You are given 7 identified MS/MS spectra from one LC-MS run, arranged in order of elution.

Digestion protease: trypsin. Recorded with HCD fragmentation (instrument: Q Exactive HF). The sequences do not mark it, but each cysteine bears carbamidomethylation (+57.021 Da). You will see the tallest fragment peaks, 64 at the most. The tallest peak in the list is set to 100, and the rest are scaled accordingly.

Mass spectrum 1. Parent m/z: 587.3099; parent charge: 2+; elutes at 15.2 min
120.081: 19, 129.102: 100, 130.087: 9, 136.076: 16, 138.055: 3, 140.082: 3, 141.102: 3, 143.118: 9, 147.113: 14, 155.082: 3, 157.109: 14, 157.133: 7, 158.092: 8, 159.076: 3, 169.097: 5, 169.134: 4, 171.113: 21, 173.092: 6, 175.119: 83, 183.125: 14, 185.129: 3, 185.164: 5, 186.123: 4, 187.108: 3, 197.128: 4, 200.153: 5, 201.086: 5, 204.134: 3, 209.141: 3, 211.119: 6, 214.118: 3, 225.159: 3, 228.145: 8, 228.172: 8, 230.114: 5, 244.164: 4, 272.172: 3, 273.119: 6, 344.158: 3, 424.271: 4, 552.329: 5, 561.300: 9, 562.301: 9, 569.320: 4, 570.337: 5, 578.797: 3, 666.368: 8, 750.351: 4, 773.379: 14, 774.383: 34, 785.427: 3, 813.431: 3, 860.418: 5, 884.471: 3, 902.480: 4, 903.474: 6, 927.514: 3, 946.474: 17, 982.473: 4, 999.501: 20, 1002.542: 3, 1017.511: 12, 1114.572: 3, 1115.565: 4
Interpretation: RAPVQNFADR
Est. probability: 0.99
Other candidates: none found
PTMs: none
Elemental formula: C50H80N18O15
Precursor error: +0.2 ppm
Intensity explained: 38%
Bonds covered: 8 of 9
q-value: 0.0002
Order taken from the database: P3-V4
Assignments:
120.081: 19 [immonium F], 129.102: 100 [unknown], 130.087: 9 [unknown], 136.076: 16 [unknown], 138.055: 3 [unknown], 140.082: 3 [unknown], 141.102: 3 [unknown], 143.118: 9 [unknown], 147.113: 14 [unknown], 155.082: 3 [unknown], 157.109: 14 [y1-H2O], 157.133: 7 [unknown], 158.092: 8 [y1-NH3], 159.076: 3 [unknown], 169.097: 5 [unknown], 169.134: 4 [unknown], 171.113: 21 [unknown], 173.092: 6 [unknown], 175.119: 83 [y1], 183.125: 14 [unknown], 185.129: 3 [unknown], 185.164: 5 [unknown], 186.123: 4 [unknown], 187.108: 3 [unknown], 197.128: 4 [unknown], 200.153: 5 [a2], 201.086: 5 [unknown], 204.134: 3 [unknown], 209.141: 3 [unknown], 211.119: 6 [b2-NH3], 214.118: 3 [unknown], 225.159: 3 [unknown], 228.145: 8 [b2], 228.172: 8 [unknown], 230.114: 5 [unknown], 244.164: 4 [unknown], 272.172: 3 [unknown], 273.119: 6 [y2-NH3], 344.158: 3 [y3-NH3], 424.271: 4 [b4], 552.329: 5 [b5], 561.300: 9 [unknown], 562.301: 9 [unknown], 569.320: 4 [unknown], 570.337: 5 [unknown], 578.797: 3 [precursor-NH3(2+)], 666.368: 8 [b6], 750.351: 4 [y6], 773.379: 14 [unknown], 774.383: 34 [unknown], 785.427: 3 [unknown], 813.431: 3 [b7], 860.418: 5 [unknown], 884.471: 3 [b8], 902.480: 4 [unknown], 903.474: 6 [unknown], 927.514: 3 [unknown], 946.474: 17 [y8], 982.473: 4 [b9-NH3], 999.501: 20 [b9], 1002.542: 3 [unknown], 1017.511: 12 [y9], 1114.572: 3 [unknown], 1115.565: 4 [unknown]

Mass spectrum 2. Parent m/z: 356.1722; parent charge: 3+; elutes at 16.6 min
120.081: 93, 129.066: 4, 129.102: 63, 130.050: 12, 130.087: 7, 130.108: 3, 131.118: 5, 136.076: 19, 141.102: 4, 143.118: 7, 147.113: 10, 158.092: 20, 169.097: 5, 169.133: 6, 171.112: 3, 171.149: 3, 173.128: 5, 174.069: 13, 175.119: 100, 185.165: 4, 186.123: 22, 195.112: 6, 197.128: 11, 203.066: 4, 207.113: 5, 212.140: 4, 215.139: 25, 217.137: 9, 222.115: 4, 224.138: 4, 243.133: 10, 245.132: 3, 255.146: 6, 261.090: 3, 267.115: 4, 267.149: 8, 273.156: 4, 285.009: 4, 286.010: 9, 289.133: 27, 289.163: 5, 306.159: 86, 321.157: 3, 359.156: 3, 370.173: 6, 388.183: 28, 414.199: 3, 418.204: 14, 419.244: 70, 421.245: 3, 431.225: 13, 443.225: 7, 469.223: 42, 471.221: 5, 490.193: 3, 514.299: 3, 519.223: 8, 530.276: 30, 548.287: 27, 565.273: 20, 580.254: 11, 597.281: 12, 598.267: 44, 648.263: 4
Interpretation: GKSDMEIMR
Est. probability: 0.99
Other candidates: none found
PTMs: none
Elemental formula: C42H75N13O15S2
Precursor error: +0.1 ppm
Intensity explained: 49%
Bonds covered: 7 of 8
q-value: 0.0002
Order taken from the database: G1-K2
Assignments:
120.081: 93 [unknown], 129.066: 4 [unknown], 129.102: 63 [unknown], 130.050: 12 [unknown], 130.087: 7 [unknown], 130.108: 3 [unknown], 131.118: 5 [unknown], 136.076: 19 [unknown], 141.102: 4 [unknown], 143.118: 7 [unknown], 147.113: 10 [unknown], 158.092: 20 [y1-NH3], 169.097: 5 [b2-NH3], 169.133: 6 [unknown], 171.112: 3 [unknown], 171.149: 3 [unknown], 173.128: 5 [unknown], 174.069: 13 [unknown], 175.119: 100 [y1], 185.165: 4 [unknown], 186.123: 22 [b2], 195.112: 6 [unknown], 197.128: 11 [unknown], 203.066: 4 [internal SD], 207.113: 5 [unknown], 212.140: 4 [unknown], 215.139: 25 [internal EI-CO], 217.137: 9 [internal IM-CO], 222.115: 4 [unknown], 224.138: 4 [unknown], 243.133: 10 [internal EI], 245.132: 3 [internal IM], 255.146: 6 [b3-H2O], 261.090: 3 [internal ME], 267.115: 4 [unknown], 267.149: 8 [unknown], 273.156: 4 [b3], 285.009: 4 [unknown], 286.010: 9 [unknown], 289.133: 27 [y2-NH3], 289.163: 5 [unknown], 306.159: 86 [y2], 321.157: 3 [unknown], 359.156: 3 [unknown], 370.173: 6 [b4-H2O], 388.183: 28 [b4], 414.199: 3 [unknown], 418.204: 14 [unknown], 419.244: 70 [y3], 421.245: 3 [unknown], 431.225: 13 [unknown], 443.225: 7 [unknown], 469.223: 42 [unknown], 471.221: 5 [unknown], 490.193: 3 [unknown], 514.299: 3 [unknown], 519.223: 8 [b5], 530.276: 30 [y4-H2O], 548.287: 27 [y4], 565.273: 20 [unknown], 580.254: 11 [unknown], 597.281: 12 [unknown], 598.267: 44 [unknown], 648.263: 4 [b6]

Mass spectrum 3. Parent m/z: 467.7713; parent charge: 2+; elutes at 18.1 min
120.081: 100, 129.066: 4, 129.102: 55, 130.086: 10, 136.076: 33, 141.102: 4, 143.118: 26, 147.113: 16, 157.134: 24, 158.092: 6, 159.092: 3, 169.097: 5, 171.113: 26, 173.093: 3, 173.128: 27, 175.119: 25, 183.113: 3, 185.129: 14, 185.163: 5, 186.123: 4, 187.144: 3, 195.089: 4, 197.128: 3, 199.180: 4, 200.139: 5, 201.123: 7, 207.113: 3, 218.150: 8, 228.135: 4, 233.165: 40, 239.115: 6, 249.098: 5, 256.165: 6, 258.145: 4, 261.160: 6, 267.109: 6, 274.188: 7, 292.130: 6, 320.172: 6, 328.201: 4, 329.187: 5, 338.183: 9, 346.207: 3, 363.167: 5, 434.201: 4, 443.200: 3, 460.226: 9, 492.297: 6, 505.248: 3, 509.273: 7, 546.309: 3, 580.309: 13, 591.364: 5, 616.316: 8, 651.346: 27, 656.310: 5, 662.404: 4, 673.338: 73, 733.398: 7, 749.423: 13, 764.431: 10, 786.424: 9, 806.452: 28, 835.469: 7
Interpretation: VAIAAYQAK
Est. probability: 0.99
Other candidates: none found
PTMs: none
Elemental formula: C43H71N11O12
Precursor error: -0.3 ppm
Intensity explained: 34%
Bonds covered: 8 of 8
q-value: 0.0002
Order taken from the database: none
Assignments:
120.081: 100 [unknown], 129.066: 4 [unknown], 129.102: 55 [y1-H2O], 130.086: 10 [y1-NH3], 136.076: 33 [immonium Y], 141.102: 4 [unknown], 143.118: 26 [a2], 147.113: 16 [y1], 157.134: 24 [unknown], 158.092: 6 [unknown], 159.092: 3 [unknown], 169.097: 5 [unknown], 171.113: 26 [b2], 173.093: 3 [unknown], 173.128: 27 [unknown], 175.119: 25 [unknown], 183.113: 3 [unknown], 185.129: 14 [unknown], 185.163: 5 [unknown], 186.123: 4 [unknown], 187.144: 3 [unknown], 195.089: 4 [unknown], 197.128: 3 [unknown], 199.180: 4 [unknown], 200.139: 5 [y2-H2O], 201.123: 7 [y2-NH3], 207.113: 3 [unknown], 218.150: 8 [y2], 228.135: 4 [unknown], 233.165: 40 [unknown], 239.115: 6 [unknown], 249.098: 5 [unknown], 256.165: 6 [internal AIA], 258.145: 4 [unknown], 261.160: 6 [unknown], 267.109: 6 [unknown], 274.188: 7 [unknown], 292.130: 6 [unknown], 320.172: 6 [unknown], 328.201: 4 [unknown], 329.187: 5 [unknown], 338.183: 9 [unknown], 346.207: 3 [y3], 363.167: 5 [internal AYQ], 434.201: 4 [internal AAYQ], 443.200: 3 [unknown], 460.226: 9 [unknown], 492.297: 6 [unknown], 505.248: 3 [unknown], 509.273: 7 [y4], 546.309: 3 [unknown], 580.309: 13 [y5], 591.364: 5 [unknown], 616.316: 8 [unknown], 651.346: 27 [y6], 656.310: 5 [unknown], 662.404: 4 [unknown], 673.338: 73 [unknown], 733.398: 7 [unknown], 749.423: 13 [unknown], 764.431: 10 [y7], 786.424: 9 [unknown], 806.452: 28 [unknown], 835.469: 7 [y8]

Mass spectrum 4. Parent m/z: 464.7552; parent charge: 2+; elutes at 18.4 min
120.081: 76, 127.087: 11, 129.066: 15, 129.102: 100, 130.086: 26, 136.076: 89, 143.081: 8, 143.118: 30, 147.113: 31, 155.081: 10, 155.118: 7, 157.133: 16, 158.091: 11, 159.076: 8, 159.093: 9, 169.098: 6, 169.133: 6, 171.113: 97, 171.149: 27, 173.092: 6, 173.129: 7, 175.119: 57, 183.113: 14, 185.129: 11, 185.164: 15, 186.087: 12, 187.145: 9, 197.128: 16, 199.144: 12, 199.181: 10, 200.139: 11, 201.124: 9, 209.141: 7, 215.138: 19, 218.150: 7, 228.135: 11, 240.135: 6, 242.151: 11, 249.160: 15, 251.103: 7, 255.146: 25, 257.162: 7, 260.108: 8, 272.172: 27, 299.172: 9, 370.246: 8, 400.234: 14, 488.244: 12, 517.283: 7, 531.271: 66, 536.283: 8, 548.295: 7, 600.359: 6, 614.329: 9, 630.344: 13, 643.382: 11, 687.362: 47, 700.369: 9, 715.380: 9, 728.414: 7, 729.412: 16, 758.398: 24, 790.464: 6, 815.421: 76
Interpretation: LGAGVMQPR
Est. probability: 0.99
Other candidates: none found
PTMs: none
Elemental formula: C39H69N13O11S
Precursor error: -0.2 ppm
Intensity explained: 41%
Bonds covered: 8 of 8
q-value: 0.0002
Order taken from the database: none
Assignments:
120.081: 76 [unknown], 127.087: 11 [unknown], 129.066: 15 [unknown], 129.102: 100 [unknown], 130.086: 26 [unknown], 136.076: 89 [unknown], 143.081: 8 [unknown], 143.118: 30 [a2], 147.113: 31 [unknown], 155.081: 10 [unknown], 155.118: 7 [unknown], 157.133: 16 [unknown], 158.091: 11 [y1-NH3], 159.076: 8 [unknown], 159.093: 9 [unknown], 169.098: 6 [unknown], 169.133: 6 [unknown], 171.113: 97 [b2], 171.149: 27 [unknown], 173.092: 6 [unknown], 173.129: 7 [unknown], 175.119: 57 [y1], 183.113: 14 [unknown], 185.129: 11 [unknown], 185.164: 15 [unknown], 186.087: 12 [internal GAG], 187.145: 9 [unknown], 197.128: 16 [unknown], 199.144: 12 [unknown], 199.181: 10 [unknown], 200.139: 11 [unknown], 201.124: 9 [unknown], 209.141: 7 [unknown], 215.138: 19 [unknown], 218.150: 7 [unknown], 228.135: 11 [internal AGV], 240.135: 6 [unknown], 242.151: 11 [b3], 249.160: 15 [unknown], 251.103: 7 [unknown], 255.146: 25 [y2-NH3], 257.162: 7 [unknown], 260.108: 8 [unknown], 272.172: 27 [y2], 299.172: 9 [b4], 370.246: 8 [unknown], 400.234: 14 [y3], 488.244: 12 [unknown], 517.283: 7 [unknown], 531.271: 66 [y4], 536.283: 8 [unknown], 548.295: 7 [unknown], 600.359: 6 [unknown], 614.329: 9 [unknown], 630.344: 13 [y5], 643.382: 11 [unknown], 687.362: 47 [y6], 700.369: 9 [unknown], 715.380: 9 [unknown], 728.414: 7 [unknown], 729.412: 16 [unknown], 758.398: 24 [y7], 790.464: 6 [unknown], 815.421: 76 [y8]

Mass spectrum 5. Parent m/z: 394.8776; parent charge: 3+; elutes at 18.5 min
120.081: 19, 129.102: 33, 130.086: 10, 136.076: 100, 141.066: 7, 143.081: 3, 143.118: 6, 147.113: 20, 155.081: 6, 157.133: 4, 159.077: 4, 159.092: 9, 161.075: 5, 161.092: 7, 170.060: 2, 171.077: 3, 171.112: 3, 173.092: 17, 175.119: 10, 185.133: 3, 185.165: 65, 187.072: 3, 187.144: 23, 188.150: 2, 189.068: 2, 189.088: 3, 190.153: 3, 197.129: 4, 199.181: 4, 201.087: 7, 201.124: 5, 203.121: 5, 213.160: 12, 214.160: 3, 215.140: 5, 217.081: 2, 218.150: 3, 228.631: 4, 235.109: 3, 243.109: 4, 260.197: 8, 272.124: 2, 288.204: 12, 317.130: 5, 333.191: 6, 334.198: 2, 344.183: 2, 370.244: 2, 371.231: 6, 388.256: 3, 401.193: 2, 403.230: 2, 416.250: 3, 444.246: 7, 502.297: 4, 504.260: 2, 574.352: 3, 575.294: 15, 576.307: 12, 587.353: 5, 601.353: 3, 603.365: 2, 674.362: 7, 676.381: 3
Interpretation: KVSEYGMQLK
Est. probability: 0.98
Other candidates: none found
PTMs: none
Elemental formula: C52H87N13O16S
Precursor error: -0.4 ppm
Intensity explained: 36%
Bonds covered: 4 of 9
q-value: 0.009
Order taken from the database: K1-E4, Y5-M7
Assignments:
120.081: 19 [unknown], 129.102: 33 [y1-H2O], 130.086: 10 [y1-NH3], 136.076: 100 [immonium Y], 141.066: 7 [unknown], 143.081: 3 [unknown], 143.118: 6 [unknown], 147.113: 20 [y1], 155.081: 6 [unknown], 157.133: 4 [unknown], 159.077: 4 [unknown], 159.092: 9 [unknown], 161.075: 5 [unknown], 161.092: 7 [unknown], 170.060: 2 [unknown], 171.077: 3 [unknown], 171.112: 3 [unknown], 173.092: 17 [unknown], 175.119: 10 [unknown], 185.133: 3 [unknown], 185.165: 65 [unknown], 187.072: 3 [unknown], 187.144: 23 [unknown], 188.150: 2 [unknown], 189.068: 2 [unknown], 189.088: 3 [unknown], 190.153: 3 [unknown], 197.129: 4 [unknown], 199.181: 4 [unknown], 201.087: 7 [unknown], 201.124: 5 [unknown], 203.121: 5 [unknown], 213.160: 12 [unknown], 214.160: 3 [unknown], 215.140: 5 [unknown], 217.081: 2 [unknown], 218.150: 3 [unknown], 228.631: 4 [unknown], 235.109: 3 [unknown], 243.109: 4 [unknown], 260.197: 8 [y2], 272.124: 2 [unknown], 288.204: 12 [unknown], 317.130: 5 [internal GMQ], 333.191: 6 [unknown], 334.198: 2 [unknown], 344.183: 2 [unknown], 370.244: 2 [y3-H2O], 371.231: 6 [y3-NH3], 388.256: 3 [y3], 401.193: 2 [unknown], 403.230: 2 [unknown], 416.250: 3 [a4], 444.246: 7 [b4], 502.297: 4 [unknown], 504.260: 2 [unknown], 574.352: 3 [unknown], 575.294: 15 [unknown], 576.307: 12 [unknown], 587.353: 5 [unknown], 601.353: 3 [unknown], 603.365: 2 [unknown], 674.362: 7 [unknown], 676.381: 3 [unknown]

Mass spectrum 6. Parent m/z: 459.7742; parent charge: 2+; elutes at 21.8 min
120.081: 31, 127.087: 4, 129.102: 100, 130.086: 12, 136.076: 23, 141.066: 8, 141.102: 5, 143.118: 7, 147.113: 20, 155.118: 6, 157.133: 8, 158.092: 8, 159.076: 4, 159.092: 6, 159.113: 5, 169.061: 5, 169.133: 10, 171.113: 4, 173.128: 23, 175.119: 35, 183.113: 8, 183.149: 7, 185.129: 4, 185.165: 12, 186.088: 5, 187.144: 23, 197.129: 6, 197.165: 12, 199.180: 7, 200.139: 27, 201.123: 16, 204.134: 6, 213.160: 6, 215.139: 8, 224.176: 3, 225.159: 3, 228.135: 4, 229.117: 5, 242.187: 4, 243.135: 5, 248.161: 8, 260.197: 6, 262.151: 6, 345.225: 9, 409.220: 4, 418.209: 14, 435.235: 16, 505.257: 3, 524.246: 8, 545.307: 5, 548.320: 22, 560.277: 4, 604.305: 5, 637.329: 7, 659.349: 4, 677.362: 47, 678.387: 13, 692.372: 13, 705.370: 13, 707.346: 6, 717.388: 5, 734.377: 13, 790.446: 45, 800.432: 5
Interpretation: KLELPYR
Est. probability: 0.98
Other candidates: none found
PTMs: none
Elemental formula: C43H71N11O11
Precursor error: +0.4 ppm
Intensity explained: 29%
Bonds covered: 5 of 6
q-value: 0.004
Order taken from the database: P5-Y6
Assignments:
120.081: 31 [unknown], 127.087: 4 [unknown], 129.102: 100 [unknown], 130.086: 12 [unknown], 136.076: 23 [immonium Y], 141.066: 8 [unknown], 141.102: 5 [unknown], 143.118: 7 [unknown], 147.113: 20 [unknown], 155.118: 6 [unknown], 157.133: 8 [unknown], 158.092: 8 [y1-NH3], 159.076: 4 [unknown], 159.092: 6 [unknown], 159.113: 5 [unknown], 169.061: 5 [unknown], 169.133: 10 [unknown], 171.113: 4 [unknown], 173.128: 23 [unknown], 175.119: 35 [y1], 183.113: 8 [unknown], 183.149: 7 [unknown], 185.129: 4 [unknown], 185.165: 12 [unknown], 186.088: 5 [unknown], 187.144: 23 [unknown], 197.129: 6 [unknown], 197.165: 12 [unknown], 199.180: 7 [unknown], 200.139: 27 [unknown], 201.123: 16 [unknown], 204.134: 6 [unknown], 213.160: 6 [unknown], 215.139: 8 [unknown], 224.176: 3 [b2-H2O], 225.159: 3 [b2-NH3], 228.135: 4 [unknown], 229.117: 5 [unknown], 242.187: 4 [b2], 243.135: 5 [unknown], 248.161: 8 [unknown], 260.197: 6 [unknown], 262.151: 6 [unknown], 345.225: 9 [unknown], 409.220: 4 [unknown], 418.209: 14 [y3-NH3], 435.235: 16 [y3], 505.257: 3 [unknown], 524.246: 8 [unknown], 545.307: 5 [unknown], 548.320: 22 [y4], 560.277: 4 [unknown], 604.305: 5 [unknown], 637.329: 7 [unknown], 659.349: 4 [y5-H2O], 677.362: 47 [y5], 678.387: 13 [unknown], 692.372: 13 [unknown], 705.370: 13 [unknown], 707.346: 6 [unknown], 717.388: 5 [unknown], 734.377: 13 [unknown], 790.446: 45 [y6], 800.432: 5 [unknown]

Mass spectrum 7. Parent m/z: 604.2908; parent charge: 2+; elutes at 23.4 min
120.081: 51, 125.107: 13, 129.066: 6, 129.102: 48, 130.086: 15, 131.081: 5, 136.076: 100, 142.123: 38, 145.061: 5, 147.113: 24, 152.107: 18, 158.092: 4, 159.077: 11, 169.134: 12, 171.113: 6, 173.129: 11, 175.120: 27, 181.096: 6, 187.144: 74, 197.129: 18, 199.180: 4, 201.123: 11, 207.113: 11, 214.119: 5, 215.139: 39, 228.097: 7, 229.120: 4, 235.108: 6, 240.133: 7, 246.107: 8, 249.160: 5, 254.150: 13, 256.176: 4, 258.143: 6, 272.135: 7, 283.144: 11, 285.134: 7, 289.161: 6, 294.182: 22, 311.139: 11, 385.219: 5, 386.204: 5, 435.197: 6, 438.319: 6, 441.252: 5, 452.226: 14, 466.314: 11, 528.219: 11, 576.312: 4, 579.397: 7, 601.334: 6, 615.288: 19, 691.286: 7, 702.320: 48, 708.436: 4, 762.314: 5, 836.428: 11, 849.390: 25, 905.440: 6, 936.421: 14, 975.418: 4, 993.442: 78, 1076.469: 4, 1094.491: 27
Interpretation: LTGSFSYYNR
Est. probability: 0.99
Other candidates: none found
PTMs: none
Elemental formula: C55H78N14O17
Precursor error: +0.1 ppm
Intensity explained: 61%
Bonds covered: 9 of 9
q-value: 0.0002
Order taken from the database: none
Assignments:
120.081: 51 [immonium F], 125.107: 13 [unknown], 129.066: 6 [unknown], 129.102: 48 [unknown], 130.086: 15 [unknown], 131.081: 5 [internal TG-CO], 136.076: 100 [immonium Y], 142.123: 38 [unknown], 145.061: 5 [internal GS], 147.113: 24 [unknown], 152.107: 18 [unknown], 158.092: 4 [y1-NH3], 159.077: 11 [internal TG], 169.134: 12 [unknown], 171.113: 6 [unknown], 173.129: 11 [unknown], 175.120: 27 [y1], 181.096: 6 [unknown], 187.144: 74 [a2], 197.129: 18 [b2-H2O], 199.180: 4 [unknown], 201.123: 11 [unknown], 207.113: 11 [internal SF-CO], 214.119: 5 [unknown], 215.139: 39 [b2], 228.097: 7 [internal TGS-H2O], 229.120: 4 [unknown], 235.108: 6 [internal SF], 240.133: 7 [unknown], 246.107: 8 [internal TGS], 249.160: 5 [unknown], 254.150: 13 [b3-H2O], 256.176: 4 [unknown], 258.143: 6 [unknown], 272.135: 7 [y2-NH3], 283.144: 11 [unknown], 285.134: 7 [unknown], 289.161: 6 [y2], 294.182: 22 [unknown], 311.139: 11 [unknown], 385.219: 5 [unknown], 386.204: 5 [unknown], 435.197: 6 [y3-NH3], 438.319: 6 [unknown], 441.252: 5 [unknown], 452.226: 14 [y3], 466.314: 11 [unknown], 528.219: 11 [unknown], 576.312: 4 [unknown], 579.397: 7 [unknown], 601.334: 6 [unknown], 615.288: 19 [y4], 691.286: 7 [unknown], 702.320: 48 [y5], 708.436: 4 [unknown], 762.314: 5 [unknown], 836.428: 11 [unknown], 849.390: 25 [y6], 905.440: 6 [unknown], 936.421: 14 [y7], 975.418: 4 [unknown], 993.442: 78 [y8], 1076.469: 4 [unknown], 1094.491: 27 [y9]
Further peaks fit a co-eluting peptide: RVPILETDETNPTNPYGESKR, charge 4, m/z 604.81; its peaks: b2 256.18, b4 466.31, y5 576.31, b5 579.40, b6 708.44, y7 836.43